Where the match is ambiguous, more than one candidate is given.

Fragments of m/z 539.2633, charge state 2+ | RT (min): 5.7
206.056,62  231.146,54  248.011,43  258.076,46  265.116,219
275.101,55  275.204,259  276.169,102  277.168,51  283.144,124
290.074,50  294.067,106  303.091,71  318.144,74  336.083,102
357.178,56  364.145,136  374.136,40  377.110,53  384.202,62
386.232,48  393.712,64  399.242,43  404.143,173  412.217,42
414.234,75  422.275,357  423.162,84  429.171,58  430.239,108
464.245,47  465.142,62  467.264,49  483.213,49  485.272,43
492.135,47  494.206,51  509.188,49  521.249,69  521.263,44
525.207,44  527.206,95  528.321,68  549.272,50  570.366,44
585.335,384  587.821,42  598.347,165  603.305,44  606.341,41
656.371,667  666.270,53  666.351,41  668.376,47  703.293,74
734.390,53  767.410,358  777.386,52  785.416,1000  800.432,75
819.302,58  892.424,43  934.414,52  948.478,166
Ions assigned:
265.116: a2
275.101: b2-H2O
275.204: y2
276.169: int(FK)
364.145: int(YEA)
384.202: y6-H2O++
404.143: b3-H2O
422.275: y3
527.206: int(YEAY)
585.335: y4
656.371: y5
767.410: y6-H2O
785.416: y6
948.478: y7
Ranking: {"EYEAYFKK": "99%"}
Intensity explained: 57%; Cleavages seen: 6 of 7; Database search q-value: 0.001; Precursor neutral mass: 1076.512 Da; Residues the ladder does not order: none

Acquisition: Proteins were cut into peptides with trypsin.